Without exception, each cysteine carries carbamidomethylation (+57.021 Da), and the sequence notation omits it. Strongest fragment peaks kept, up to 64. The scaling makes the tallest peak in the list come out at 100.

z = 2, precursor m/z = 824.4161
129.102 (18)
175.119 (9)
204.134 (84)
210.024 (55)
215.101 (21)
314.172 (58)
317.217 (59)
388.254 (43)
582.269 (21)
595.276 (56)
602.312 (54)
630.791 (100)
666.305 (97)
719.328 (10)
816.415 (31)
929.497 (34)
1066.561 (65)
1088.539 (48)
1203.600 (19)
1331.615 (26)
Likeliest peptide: DVVMHHLDNQAALGK
Posterior probability: 99%
Modifications: none
Molecular formula: C70H114N22O22S
Monoisotopic mass: 1646.8199 Da
Explained intensity: 86%
Bond coverage: 10 of 14
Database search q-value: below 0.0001
Order taken from the database: D1-V2, D8-Q10, G14-K15
Marked peaks:
- b11^2+, 630.79
- b12^2+, 666.31
- y2, 204.13
- y10, 1066.56
- y3, 317.22
- b3, 314.17
- b10^2+, 595.28
- y11^2+, 602.31
- y4, 388.25
- y9, 929.50
- y8, 816.42
- b12, 1331.62
- b5, 582.27
- b2, 215.10
- y1-H2O, 129.10
- b6, 719.33

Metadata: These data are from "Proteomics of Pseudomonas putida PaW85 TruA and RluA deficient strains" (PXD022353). This sample is of Pseudomonas putida KT2440 origin. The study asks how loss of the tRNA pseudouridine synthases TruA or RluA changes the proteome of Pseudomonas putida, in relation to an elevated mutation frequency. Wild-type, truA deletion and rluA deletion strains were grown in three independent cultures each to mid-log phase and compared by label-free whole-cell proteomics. Protein cleavage by trypsin. Instrument | LTQ Orbitrap XL.